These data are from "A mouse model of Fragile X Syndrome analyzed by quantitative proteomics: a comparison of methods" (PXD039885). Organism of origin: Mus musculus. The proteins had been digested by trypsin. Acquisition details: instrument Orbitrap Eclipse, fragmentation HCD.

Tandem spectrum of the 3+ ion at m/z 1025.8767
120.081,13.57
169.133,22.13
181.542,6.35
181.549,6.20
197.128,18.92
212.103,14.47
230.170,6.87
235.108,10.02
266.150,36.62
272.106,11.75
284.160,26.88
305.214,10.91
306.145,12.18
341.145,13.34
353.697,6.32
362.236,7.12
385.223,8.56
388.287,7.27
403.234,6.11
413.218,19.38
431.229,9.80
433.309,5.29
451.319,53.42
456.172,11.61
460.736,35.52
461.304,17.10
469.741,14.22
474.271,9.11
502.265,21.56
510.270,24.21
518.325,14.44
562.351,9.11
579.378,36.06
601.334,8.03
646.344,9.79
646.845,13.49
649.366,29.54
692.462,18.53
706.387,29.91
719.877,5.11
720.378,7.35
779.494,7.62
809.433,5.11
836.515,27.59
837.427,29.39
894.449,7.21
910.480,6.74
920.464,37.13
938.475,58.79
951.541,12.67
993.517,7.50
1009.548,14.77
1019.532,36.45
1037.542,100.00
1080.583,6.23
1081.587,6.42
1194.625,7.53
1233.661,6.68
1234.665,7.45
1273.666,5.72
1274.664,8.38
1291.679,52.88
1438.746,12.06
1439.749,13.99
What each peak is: y1 at 451.319 | y2 at 579.378 | y3 at 692.462 | y4 at 779.494 | y5 at 836.515 | y6 at 951.541 | y7 at 1080.583 | y8 at 1194.625 | y9 at 1291.679 | y9^2+ at 646.344 | y10 at 1438.746 | y10^2+ at 719.877 | b1 at 362.236 | b2 at 461.304 | b3 at 518.325 | b4 at 649.366 | b5 at 706.387 | b6 at 837.427 | b7 at 938.475 | b8 at 1037.542 | b10 at 1233.661 | y2-17 at 562.351 | y9-18 at 1273.666 | y9-17 at 1274.664 | b7-18 at 920.464 | b8-18 at 1019.532 | a2 at 433.309 | a6 at 809.433 | a7 at 910.480 | a8 at 1009.548 | int VP-28 at 169.133 | int VP at 197.128 | int PN at 212.103 | int SF at 235.108 | int PVS-18 at 266.150 | int PVS at 284.160 | int SFA at 306.145 | int PNE at 341.145 | int PVSF at 431.229 | int PNED at 456.172 | int PVSFA at 502.265 | int PVSFAV at 601.334 | Imm-F at 120.081 | tag ion at 305.214 | y9^2+ isotope at 646.845 | y10^2+ isotope at 720.378 | y7 isotope at 1081.587 | b10 isotope at 1234.665 | y10 isotope at 1439.749
Possible peptides:
1) (+304.21)-GVGMGMTVPVSFAVFPNEDGSLQK(+304.21) (very strong, 99%)
Molecular formula: C125[13C]14H221N29[15N]4O40S2
Precursor error: +0.5 ppm
Explained intensity: 84%
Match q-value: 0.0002
Protein's organism: Mus musculus
Residues the ladder does not order: P9-V10, S11-V14